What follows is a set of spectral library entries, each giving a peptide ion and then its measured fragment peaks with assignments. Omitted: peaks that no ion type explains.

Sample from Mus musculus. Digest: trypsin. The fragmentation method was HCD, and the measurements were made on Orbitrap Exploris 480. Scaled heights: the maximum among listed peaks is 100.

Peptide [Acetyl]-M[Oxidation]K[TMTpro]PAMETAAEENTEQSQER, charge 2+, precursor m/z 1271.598
175.120, 30 y1
305.216, 21 whole tag
519.255, 15 y4
558.361, 86 b2-CH4SO
622.360, 45 b2
647.315, 33 y5
726.451, 15 b4-CH4SO
776.358, 19 y6
991.450, 28 y8
1120.494, 33 y9
1239.598, 100 p-CH4SO++
1249.538, 14 y10
1320.570, 22 y11
1391.613, 18 y12
1492.660, 37 y13
1621.708, 20 y14
1752.748, 15 y15
1920.837, 64 y17
Chance of being right: 99%

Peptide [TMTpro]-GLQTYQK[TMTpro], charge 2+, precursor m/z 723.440
136.077, 30 Y immonium
305.216, 57 whole tag
362.238, 22 b1
447.328, 30 a2
451.324, 100 y1
475.323, 44 b2
579.385, 26 y2
603.382, 74 b3
704.431, 69 b4
742.447, 37 y3
839.503, 20 a5
843.496, 44 y4
867.495, 40 b5
971.555, 23 y5
995.556, 44 b6
Chance of being right: 99%

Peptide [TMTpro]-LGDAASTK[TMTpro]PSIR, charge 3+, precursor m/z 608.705
175.120, 100 y1
305.216, 62 whole tag
390.307, 23 a1
418.301, 39 b1
455.264, 30 y4-NH3
472.291, 64 y4
590.351, 84 b3
617.880, 65 y9++
661.389, 33 b4
676.911, 30 b8++
703.904, 27 y11++
732.426, 26 b5
1092.680, 26 y7
1406.803, 46 y11
Chance of being right: 99%

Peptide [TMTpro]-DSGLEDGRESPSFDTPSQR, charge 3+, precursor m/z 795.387
158.093, 5 y1-NH3
175.120, 30 y1
420.244, 11 b1
470.239, 12 y4-NH3
487.265, 16 y4
564.298, 7 b3
571.285, 5 y5-NH3
588.314, 100 y5
677.383, 7 b4
732.352, 43 y13++
732.853, 61 y13++ isotope
789.715, 6 p-NH3+++
789.866, 5 y14++
806.427, 8 b5
898.923, 17 b14++
921.455, 24 b6
937.441, 6 y8
982.957, 14 y18++
1034.498, 15 y9
1121.531, 10 y10
1122.532, 10 y10 isotope
Chance of being right: 99%